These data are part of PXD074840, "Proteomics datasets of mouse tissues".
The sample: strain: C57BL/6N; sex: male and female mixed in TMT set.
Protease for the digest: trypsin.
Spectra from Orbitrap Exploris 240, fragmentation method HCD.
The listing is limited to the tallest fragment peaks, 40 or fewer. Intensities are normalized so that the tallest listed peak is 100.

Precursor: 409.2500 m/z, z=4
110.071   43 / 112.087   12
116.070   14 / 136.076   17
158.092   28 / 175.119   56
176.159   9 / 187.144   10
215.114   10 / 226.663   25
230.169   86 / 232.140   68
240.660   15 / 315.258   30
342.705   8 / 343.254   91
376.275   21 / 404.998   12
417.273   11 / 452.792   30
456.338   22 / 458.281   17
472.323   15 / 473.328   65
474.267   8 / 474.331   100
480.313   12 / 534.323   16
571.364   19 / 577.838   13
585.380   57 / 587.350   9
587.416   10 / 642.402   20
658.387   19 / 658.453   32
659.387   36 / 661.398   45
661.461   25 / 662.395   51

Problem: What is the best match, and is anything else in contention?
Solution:
* [+229.1629]-LHSYATSIRK[+229.1629] (99%)

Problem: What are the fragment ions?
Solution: 376.275 is y1, 417.273 is y5++, 452.792 is y6++, 534.323 is y7++, 577.838 is y8++, 343.254 is b1, 480.313 is b2, 240.660 is b2++, 315.258 is a1, 110.071 is imm H, 112.087 is imm R-NH3, 136.076 is imm Y, 230.169 is cleaved tag

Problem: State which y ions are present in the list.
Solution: y1, y5, y6, y7 and y8.

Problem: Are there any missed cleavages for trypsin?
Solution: No cut occurred after R9, so the count is 1.